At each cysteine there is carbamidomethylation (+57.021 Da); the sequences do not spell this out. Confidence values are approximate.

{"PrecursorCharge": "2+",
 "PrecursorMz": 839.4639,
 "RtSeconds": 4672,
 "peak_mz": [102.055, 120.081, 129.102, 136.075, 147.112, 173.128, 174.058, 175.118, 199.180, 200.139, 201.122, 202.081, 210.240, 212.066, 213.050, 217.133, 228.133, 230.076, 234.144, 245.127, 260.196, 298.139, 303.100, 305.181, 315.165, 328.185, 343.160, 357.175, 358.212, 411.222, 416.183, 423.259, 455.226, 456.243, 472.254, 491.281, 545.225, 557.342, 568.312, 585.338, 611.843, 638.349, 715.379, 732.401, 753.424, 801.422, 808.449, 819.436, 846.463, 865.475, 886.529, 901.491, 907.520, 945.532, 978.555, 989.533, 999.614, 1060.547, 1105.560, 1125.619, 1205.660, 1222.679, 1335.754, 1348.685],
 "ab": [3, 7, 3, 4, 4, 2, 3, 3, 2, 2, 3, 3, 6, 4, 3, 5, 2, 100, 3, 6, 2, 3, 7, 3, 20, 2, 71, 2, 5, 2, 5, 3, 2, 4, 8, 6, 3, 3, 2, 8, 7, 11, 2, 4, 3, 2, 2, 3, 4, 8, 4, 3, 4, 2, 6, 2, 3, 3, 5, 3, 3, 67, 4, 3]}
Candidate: DNIIPFLNIFSVASK
Assignment confidence: 99%
Next best: nothing close
Modified residues: none
Precursor error: -0.3 ppm
Explained intensity: 79%
Cleavages seen: 11 of 14
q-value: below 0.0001
Source protein: Solute carrier family 12 member 6-like (LOC116297859, A0A6P8I0B0)
Location: 505-519
Neutral mass: 1676.913 Da
Annotated peaks:
230.076 b2
343.160 b3
1222.679 y11
315.165 a3
638.349 y6
472.254 internal-PFLN
585.338 internal-PFLNI
865.475 y8
120.081 F immonium
611.843 y11^2+
491.281 y5
978.555 y9
245.127 internal-PF
217.133 internal-PF-CO
358.212 internal-IPF
147.112 y1
732.401 internal-PFLNIF
1335.754 y12
456.243 b4
212.066 b2-H2O
213.050 b2-NH3
234.144 y2
1125.619 y10
202.081 a2
305.181 y3
1205.660 y11-NH3
129.102 y1-H2O
228.133 internal-NI
200.139 internal-NI-CO

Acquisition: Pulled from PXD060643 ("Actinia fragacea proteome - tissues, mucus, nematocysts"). The specimen is from Actinia fragacea. Recorded for this sample: material: nematocysts; extract: SDT buffer protein extract, trypsin digest. The proteins underwent trypsin digestion. Instrument for these spectra: Q Exactive HF.